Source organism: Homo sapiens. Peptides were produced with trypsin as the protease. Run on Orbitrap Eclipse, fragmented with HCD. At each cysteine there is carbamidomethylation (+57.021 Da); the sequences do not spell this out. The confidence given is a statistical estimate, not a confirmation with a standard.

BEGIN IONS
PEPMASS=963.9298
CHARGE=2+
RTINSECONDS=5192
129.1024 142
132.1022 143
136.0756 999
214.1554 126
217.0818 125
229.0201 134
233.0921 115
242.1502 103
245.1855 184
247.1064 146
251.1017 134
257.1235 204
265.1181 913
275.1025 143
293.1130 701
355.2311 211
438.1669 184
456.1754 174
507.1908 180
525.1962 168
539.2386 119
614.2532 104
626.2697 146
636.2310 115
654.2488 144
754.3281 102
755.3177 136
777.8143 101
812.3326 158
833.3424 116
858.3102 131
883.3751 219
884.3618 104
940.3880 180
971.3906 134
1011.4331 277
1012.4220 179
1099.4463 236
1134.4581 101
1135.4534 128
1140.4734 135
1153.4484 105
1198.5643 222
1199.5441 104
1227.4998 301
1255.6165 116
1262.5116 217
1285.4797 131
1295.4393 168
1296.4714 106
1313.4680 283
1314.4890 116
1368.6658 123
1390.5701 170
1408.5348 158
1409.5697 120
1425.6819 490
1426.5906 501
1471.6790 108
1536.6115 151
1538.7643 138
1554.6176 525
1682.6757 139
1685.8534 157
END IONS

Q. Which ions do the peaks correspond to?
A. 132.1022 (y1 +L), 245.1855 (y2 +I), 1255.6165 (y11), 1471.6790 (y13 +SE), 293.1130 (b2 +EY), 456.1754 (b3 +Y), 858.3102 (b7), 1153.4484 (b10 +ASH), 1313.4680 (b11 +C), 1554.6176 (b13 +IQ), 777.8143 (b13^2), 1682.6757 (b14 +Q), 355.2311 (y3-H2O), 275.1025 (b2-H2O), 438.1669 (b3-H2O), 525.1962 (b4-H2O), 654.2488 (b5-H2O), 1408.5348 (b12-H2O), 1536.6115 (b13-H2O), 833.3424 (b14-NH3^2), 265.1181 (a2), 1285.4797 (a11), 214.1554 (internal IQ-CO), 217.0818 (internal SE), 233.0921 (internal YS-H2O), 242.1502 (internal IQ), 251.1017 (internal YS), 257.1235 (internal QQ), 539.2386 (internal HCIQ), 136.0756 (imm. Y)

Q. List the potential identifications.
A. EYYSEADASHCIQQIL (0.99)

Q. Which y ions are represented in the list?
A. y1, y2, y11 and y13.